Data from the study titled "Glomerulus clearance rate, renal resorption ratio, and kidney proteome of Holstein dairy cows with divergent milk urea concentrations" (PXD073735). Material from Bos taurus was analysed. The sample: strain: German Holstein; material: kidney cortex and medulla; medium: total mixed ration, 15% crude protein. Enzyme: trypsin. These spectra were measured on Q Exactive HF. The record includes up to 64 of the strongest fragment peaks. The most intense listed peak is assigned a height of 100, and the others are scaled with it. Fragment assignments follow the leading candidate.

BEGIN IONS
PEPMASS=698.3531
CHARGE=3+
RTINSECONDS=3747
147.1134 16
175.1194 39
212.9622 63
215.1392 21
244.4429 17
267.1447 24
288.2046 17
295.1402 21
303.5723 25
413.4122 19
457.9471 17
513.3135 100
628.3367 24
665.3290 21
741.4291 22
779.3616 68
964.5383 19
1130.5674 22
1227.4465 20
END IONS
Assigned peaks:
y1: 175.1194
y2: 288.2046
y5: 513.3135
y6: 628.3367
y7: 741.4291
y10: 1130.5674
b6: 665.3290
b7: 779.3616
Candidate sequences:
1. HALDEVNLASC[Propionamide]QLDPAGLR (90%)
Calculated monoisotopic mass: 2092.0371 Da; From protein: NLR family member X1 (NLRX1, A7MB19); Location: 723-741; Order taken from the database: H1-V6, L8-A9, S10-Q12, P15-G17